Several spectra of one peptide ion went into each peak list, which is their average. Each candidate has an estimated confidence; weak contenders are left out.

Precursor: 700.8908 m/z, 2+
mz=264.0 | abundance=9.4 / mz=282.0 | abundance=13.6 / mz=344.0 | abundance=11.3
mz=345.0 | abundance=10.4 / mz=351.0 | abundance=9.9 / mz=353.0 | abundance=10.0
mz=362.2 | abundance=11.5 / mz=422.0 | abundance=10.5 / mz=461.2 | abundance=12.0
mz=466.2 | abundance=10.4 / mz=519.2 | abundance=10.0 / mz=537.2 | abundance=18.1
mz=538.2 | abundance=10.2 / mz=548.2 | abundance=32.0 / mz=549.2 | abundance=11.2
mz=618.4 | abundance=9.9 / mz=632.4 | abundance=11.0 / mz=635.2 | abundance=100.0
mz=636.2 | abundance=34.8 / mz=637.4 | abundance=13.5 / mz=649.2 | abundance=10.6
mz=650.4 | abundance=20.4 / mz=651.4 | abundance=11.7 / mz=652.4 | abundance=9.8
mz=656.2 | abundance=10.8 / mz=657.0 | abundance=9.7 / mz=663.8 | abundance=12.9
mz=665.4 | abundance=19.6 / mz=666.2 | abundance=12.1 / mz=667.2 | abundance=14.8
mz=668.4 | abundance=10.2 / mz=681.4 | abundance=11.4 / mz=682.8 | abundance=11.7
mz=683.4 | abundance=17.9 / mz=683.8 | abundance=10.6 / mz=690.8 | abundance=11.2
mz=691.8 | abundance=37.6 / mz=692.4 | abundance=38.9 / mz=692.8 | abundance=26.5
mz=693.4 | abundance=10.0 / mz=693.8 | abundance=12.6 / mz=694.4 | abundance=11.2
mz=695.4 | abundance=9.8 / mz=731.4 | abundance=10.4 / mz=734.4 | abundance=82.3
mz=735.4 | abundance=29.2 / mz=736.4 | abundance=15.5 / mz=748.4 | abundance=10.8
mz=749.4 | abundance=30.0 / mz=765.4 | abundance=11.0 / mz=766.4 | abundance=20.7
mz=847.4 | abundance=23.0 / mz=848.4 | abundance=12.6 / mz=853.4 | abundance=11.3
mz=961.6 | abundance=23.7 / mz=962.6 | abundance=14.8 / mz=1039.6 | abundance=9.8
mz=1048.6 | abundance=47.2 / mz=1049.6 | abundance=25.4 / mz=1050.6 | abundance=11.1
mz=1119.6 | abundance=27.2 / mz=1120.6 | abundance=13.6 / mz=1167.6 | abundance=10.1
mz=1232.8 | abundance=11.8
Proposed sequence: APLASNLVSSVQSK
Assignment confidence: confident, 99%
PTMs: none
Elemental formula: C60H105N17O21
Explained intensity: 63%
Backbone bonds with an ion: 12 of 13
Explained peaks: 264.0 -> b3-H2O; 282.0 -> b3; 353.0 -> b4; 362.2 -> y3; 461.2 -> y4; 537.2 -> b6-NH3; 548.2 -> y5; 549.2 -> y5 isotope; 635.2 -> y6; 636.2 -> y6 isotope; 665.4 -> y13^2; 667.2 -> b7; 691.8 -> prec-H2O^2; 734.4 -> y7; 735.4 -> y7 isotope; 748.4 -> b8-H2O; 749.4 -> b8-NH3; 766.4 -> b8; 847.4 -> y8; 848.4 -> y8 isotope; 853.4 -> b9; 961.6 -> y9; 962.6 -> y9 isotope; 1039.6 -> b11; 1048.6 -> y10; 1049.6 -> y10 isotope; 1119.6 -> y11; 1120.6 -> y11 isotope; 1167.6 -> b12; 1232.8 -> y12

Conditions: The origin of the sample is Danio rerio. The technique used to fragment the peptides was CID. Expect fragment mass errors of up to 0.5 m/z.